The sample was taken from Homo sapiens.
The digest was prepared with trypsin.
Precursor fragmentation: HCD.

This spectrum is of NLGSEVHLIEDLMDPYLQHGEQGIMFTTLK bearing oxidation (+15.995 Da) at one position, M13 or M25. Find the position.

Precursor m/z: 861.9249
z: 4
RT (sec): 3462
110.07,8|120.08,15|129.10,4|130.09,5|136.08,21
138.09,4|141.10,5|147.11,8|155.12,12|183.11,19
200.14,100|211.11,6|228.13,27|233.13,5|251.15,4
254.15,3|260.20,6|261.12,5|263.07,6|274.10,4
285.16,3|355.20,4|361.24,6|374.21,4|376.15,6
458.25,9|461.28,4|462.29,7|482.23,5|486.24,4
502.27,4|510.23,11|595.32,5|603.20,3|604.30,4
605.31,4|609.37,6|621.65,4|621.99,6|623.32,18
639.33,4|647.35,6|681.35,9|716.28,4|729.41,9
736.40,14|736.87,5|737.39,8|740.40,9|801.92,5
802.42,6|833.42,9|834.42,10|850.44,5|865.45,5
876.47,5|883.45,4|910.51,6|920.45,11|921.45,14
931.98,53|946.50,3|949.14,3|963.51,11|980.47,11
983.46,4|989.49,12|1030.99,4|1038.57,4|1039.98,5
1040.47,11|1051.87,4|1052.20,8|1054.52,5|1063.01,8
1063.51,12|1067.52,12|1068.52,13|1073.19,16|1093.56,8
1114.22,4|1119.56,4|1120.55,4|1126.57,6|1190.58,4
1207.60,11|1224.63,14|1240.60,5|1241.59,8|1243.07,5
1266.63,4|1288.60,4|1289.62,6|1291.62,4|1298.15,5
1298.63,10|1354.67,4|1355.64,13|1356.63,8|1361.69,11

Modification at M13 explains y16^2 at 931.98, y17^2 at 989.49 and y11 at 1224.63; modification at M25 does not. site: M13 | peptide: NLGSEVHLIEDLM(+15.99)DPYLQHGEQGIMFTTLK.

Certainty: almost certain, 99%
What each peak is: 147.11 is y1 | 260.20 is y2 | 361.24 is y3 | 462.29 is y4 | 609.37 is y5 | 740.40 is y6 | 910.51 is y8 | 1038.57 is y9 | 1224.63 is y11 | 1361.69 is y12 | 681.35 is y12^2 | 801.92 is y14^2 | 883.45 is y15^2 | 931.98 is y16^2 | 621.65 is y16^3 | 989.49 is y17^2 | 1063.01 is y18^2 | 1119.56 is y19^2 | 1241.59 is y21^2 | 1354.67 is y23^2 | 949.14 is y24^3 | 1073.19 is y28^3 | 228.13 is b2 | 285.16 is b3 | 850.44 is b8 | 963.51 is b9 | 1207.60 is b11 | 604.30 is b11^2 | 129.10 is y1-H2O | 130.09 is y1-NH3 | 736.87 is y13-NH3^2 | 1289.62 is y22-NH3^2 | 211.11 is b2-NH3 | 833.42 is b8-NH3 | 946.50 is b9-NH3 | 1190.58 is b11-NH3 | 200.14 is a2 | 233.13 is int. PY-CO | 251.15 is int. HL | 261.12 is int. PY | 263.07 is int. M(+15.99)D | 274.10 is int. GSE | 374.21 is int. PYL | 376.15 is int. DLM(+15.99) | 502.27 is int. PYLQ | 639.33 is int. PYLQH | 110.07 is imm. H | 120.08 is imm. F | 136.08 is imm. Y | 621.99 is y16^3 iso1 | 802.42 is y14^2 iso1 | 1063.51 is y18^2 iso1